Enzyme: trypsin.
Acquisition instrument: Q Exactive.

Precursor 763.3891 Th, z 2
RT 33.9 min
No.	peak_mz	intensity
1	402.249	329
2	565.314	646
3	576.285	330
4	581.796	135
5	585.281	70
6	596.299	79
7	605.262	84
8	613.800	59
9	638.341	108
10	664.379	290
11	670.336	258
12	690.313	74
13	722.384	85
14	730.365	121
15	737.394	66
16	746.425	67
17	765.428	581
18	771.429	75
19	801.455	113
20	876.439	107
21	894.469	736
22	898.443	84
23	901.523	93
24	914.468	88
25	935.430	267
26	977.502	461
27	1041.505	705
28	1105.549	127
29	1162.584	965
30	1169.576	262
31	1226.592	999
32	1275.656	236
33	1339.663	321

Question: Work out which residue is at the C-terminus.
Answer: It is arginine (R).

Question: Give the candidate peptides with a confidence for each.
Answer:
  SVLGQM[Oxidation]ETVYLNR [99%]

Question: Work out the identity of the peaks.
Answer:
mz,ion
402.249,y(3)
565.314,y(4)
576.285,y(9)-H2O 2+
581.796,y(10)-CH4SO 2+
585.281,y(9) 2+
613.800,y(10) 2+
638.341,y(11)-CH4SO 2+
664.379,y(5)
670.336,y(11) 2+
765.428,y(6)
894.469,y(7)
977.502,y(8)-CH4SO
1041.505,y(8)
1162.584,y(10)-CH4SO
1169.576,y(9)
1226.592,y(10)
1339.663,y(11)